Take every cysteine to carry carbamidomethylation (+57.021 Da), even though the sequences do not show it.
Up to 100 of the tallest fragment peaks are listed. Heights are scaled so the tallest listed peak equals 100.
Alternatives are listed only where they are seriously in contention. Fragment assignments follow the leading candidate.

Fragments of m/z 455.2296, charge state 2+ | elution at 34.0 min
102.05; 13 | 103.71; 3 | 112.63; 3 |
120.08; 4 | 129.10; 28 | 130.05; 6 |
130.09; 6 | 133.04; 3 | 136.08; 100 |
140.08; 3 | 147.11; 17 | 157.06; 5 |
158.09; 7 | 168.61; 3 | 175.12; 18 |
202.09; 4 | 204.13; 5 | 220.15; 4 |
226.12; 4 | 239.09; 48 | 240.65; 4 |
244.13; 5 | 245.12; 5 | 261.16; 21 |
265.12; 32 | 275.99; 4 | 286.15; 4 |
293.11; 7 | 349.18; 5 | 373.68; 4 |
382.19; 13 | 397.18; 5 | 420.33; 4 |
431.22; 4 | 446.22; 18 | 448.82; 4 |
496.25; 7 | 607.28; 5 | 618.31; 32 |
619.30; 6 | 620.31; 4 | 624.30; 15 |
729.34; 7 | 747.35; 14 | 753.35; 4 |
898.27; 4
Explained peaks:
y1-H2O	129.10
y1-NH3	130.09
immonium Y	136.08
y1	147.11
y2-NH3	244.13
y2	261.16
parent-H2O++	446.22
Possible identities:
1. YQYPPNK	75%
2. anything else	25%
Measured neutral mass: 908.445 Da

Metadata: Source species: Homo sapiens. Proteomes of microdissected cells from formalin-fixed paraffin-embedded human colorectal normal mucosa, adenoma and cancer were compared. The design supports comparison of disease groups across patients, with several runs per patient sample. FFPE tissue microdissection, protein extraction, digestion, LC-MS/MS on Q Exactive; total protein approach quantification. The experiment used HCD for fragmentation.